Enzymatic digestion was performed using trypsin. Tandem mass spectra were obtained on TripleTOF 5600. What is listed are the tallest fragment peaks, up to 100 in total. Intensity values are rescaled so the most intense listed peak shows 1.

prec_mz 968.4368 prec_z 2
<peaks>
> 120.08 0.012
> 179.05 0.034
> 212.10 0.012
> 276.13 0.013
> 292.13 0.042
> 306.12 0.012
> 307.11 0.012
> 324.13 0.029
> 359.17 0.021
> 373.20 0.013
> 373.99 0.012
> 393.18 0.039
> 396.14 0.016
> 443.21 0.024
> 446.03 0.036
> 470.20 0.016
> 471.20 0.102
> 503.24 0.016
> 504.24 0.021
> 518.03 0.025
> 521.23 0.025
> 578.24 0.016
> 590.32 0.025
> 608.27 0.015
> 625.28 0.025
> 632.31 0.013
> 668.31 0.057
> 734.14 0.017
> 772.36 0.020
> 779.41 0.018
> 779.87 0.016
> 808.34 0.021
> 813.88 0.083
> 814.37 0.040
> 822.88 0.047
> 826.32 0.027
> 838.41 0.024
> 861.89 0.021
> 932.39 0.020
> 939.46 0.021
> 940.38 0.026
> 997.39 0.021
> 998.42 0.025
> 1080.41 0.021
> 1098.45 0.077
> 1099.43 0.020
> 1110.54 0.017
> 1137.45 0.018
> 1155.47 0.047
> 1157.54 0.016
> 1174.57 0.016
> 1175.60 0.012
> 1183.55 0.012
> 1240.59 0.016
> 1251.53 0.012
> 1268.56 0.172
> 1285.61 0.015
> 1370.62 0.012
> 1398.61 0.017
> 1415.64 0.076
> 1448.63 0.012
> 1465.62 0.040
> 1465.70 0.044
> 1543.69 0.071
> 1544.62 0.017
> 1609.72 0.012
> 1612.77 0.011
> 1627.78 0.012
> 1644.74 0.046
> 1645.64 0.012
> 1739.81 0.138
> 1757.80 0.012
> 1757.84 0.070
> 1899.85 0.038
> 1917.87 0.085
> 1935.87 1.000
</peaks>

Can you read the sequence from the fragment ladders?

The neutral mass of the precursor (m/z 968.4368, 2+) is 1934.859 Da.

y series, C-terminal residue first, counted from water plus a proton (19.018):
y2 292.13: +273.11 = a gap consistent with C(+57.02) + L/I, or S + W
y3 393.18: +101.05 = T
y4 521.23: +128.05 = Q
y5 668.31: +147.08 = F
y7 838.41: +170.10 = a gap consistent with A + V, or G + L/I
y8 939.46: +101.05 = T
y10 1110.54: +171.08 = a gap consistent with G + N
y(n) 1465.70: +355.16 = residues left unassigned
y(n) 1612.77: +147.07 = F
From the last y ion up to MH+: 323.10 = a gap consistent with C(+57.02) + Y

Reading from the N-terminal end, the b series starts at a proton (1.007):
b(n) 324.13: +323.12 = a gap consistent with H + W
b(n) 471.20: +147.07 = F
b(n) 625.28: +154.08 = a gap consistent with G + P
b(n) 940.38: +315.10 = residues left unassigned
b(n) 997.39: +57.01 = G
b(n) 1098.45: +101.06 = T
b(n) 1155.47: +57.02 = G
b(n) 1268.56: +113.09 = L/I
b(n) 1415.64: +147.08 = F
b(n) 1543.69: +128.05 = Q
b(n) 1644.74: +101.05 = T
b(n) 1757.84: +113.10 = L/I
From the last b ion up to MH+ less water: 160.02 = C(+57.02)

The complement of y 1110.54 lies 201.05 from b 625.28: residues left unassigned
The complement of y 1110.54 lies 114.05 from b 940.38: N

Reading, N- to C-terminus: <323.12>F<154.08><201.05>NGTGLFQTLC(cam) (unresolved stretches are given as masses). I and L are not distinguished.

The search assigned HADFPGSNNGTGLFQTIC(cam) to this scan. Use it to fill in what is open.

HAD accounts for the 323.12 gap (calc. 323.123).
PG accounts for the 154.08 gap (calc. 154.074).
SN accounts for the 201.05 gap (calc. 201.075).
Peptide mass: 1934.858 Da (calculated).

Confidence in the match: very strong
Peak labels: 292.13 = y2 +IC(cam); 393.18 = y3 +T; 521.23 = y4 +Q; 668.31 = y5 +F; 838.41 = y7 +GL; 939.46 = y8 +T; 1110.54 = y10 +NG; 1465.70 = y14; 1612.77 = y15 +F; 324.13 = b3 +HAD; 471.20 = b4 +F; 625.28 = b6 +PG; 940.38 = b9 +SNN; 997.39 = b10 +G; 1098.45 = b11 +T; 1155.47 = b12 +G; 578.24 = b12^2; 1268.56 = b13 +L; 1415.64 = b14 +F; 1543.69 = b15 +Q; 772.36 = b15^2; 1644.74 = b16 +T; 822.88 = b16^2; 1757.84 = b17 +I; 503.24 = y4-H2O; 1448.63 = y14-NH3; 306.12 = b3-H2O; 808.34 = b8-H2O; 1137.45 = b12-H2O; 1251.53 = b13-NH3; 1398.61 = b14-NH3; 813.88 = b16-H2O^2; 814.37 = b16-NH3^2; 1739.81 = b17-H2O; 1935.87 = prec; 276.13 = internal FQ; 470.20 = internal PGSNN; 120.08 = immonium F